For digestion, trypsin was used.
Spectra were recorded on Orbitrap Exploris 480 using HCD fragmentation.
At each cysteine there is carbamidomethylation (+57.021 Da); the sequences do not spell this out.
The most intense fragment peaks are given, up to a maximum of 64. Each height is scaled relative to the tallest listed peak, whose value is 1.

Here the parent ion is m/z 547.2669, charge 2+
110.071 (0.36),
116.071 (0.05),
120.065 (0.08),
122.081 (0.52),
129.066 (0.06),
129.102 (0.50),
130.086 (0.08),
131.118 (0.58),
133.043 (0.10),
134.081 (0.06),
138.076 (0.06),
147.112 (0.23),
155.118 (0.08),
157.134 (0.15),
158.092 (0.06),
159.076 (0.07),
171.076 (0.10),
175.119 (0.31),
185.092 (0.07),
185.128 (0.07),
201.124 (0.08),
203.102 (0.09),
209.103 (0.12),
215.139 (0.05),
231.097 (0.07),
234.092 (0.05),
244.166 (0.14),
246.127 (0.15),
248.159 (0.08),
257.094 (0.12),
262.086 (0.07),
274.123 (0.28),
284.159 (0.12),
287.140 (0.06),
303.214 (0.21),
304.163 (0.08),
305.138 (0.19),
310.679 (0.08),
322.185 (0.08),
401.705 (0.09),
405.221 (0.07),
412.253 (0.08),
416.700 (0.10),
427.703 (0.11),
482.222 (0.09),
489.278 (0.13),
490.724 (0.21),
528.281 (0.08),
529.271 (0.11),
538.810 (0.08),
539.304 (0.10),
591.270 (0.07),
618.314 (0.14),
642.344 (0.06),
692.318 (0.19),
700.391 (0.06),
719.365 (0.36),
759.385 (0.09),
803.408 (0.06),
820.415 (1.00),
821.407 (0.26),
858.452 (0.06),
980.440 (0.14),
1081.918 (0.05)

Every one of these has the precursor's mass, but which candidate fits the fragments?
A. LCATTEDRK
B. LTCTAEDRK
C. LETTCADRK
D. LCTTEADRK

LCTTEADRK, option D.

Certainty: 99%
Annotation: 147.112 (y1); 303.214 (y2); 489.278 (y4); 618.314 (y5); 719.365 (y6); 820.415 (y7); 980.440 (y8); 490.724 (y8++); 274.123 (b2); 129.102 (y1-H2O); 130.086 (y1-NH3); 401.705 (y7-H2O++); 246.127 (a2); 133.043 (C(cam) immonium)